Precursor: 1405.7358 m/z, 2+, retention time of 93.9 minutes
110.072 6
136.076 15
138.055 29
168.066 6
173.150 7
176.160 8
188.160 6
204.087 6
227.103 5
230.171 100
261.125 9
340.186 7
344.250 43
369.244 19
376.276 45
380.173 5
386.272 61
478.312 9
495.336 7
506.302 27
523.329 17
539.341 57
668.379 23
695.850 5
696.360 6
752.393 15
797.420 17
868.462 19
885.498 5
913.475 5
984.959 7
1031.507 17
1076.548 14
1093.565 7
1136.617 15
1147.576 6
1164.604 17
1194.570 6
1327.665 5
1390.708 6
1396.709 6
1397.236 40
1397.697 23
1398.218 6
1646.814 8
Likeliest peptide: [TMT6plex]-RHPYFYAPELLYYAEEYK[TMT6plex] - 0.99
Monoisotopic mass: 2809.4521 Da
Precursor mass error: +1.7 ppm
Intensity explained: 73%
Cleavages seen: 13 of 17
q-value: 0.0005
Taxon: Felis catus
Residues the ladder does not order: P3-Y6, P8-E9
Ion assignments: y_1 = 376.276, y_2 = 539.341, y_3 = 668.379, y_4 = 797.420, y_5 = 868.462, y_6 = 1031.507, y_7 = 1194.570, b_1 = 386.272, b_2 = 523.329, b_6 = 1093.565, b_7 = 1164.604, b_9 = 1390.708, b_9++ = 695.850, b_10++ = 752.393, b_2-NH3 = 506.302, b_5-NH3 = 913.475, b_6-NH3 = 1076.548, b_7-NH3 = 1147.576, a_2 = 495.336, a_7 = 1136.617, precursor-H2O++ = 1396.709, precursor-NH3++ = 1397.236, internal PE = 227.103, internal PEL = 340.186, immonium H = 110.072, immonium Y = 136.076, whole tag = 230.171

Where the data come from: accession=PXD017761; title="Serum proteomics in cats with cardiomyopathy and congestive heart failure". Source species: Felis catus. Digestion protease: trypsin. Analysis was carried out on Q Exactive.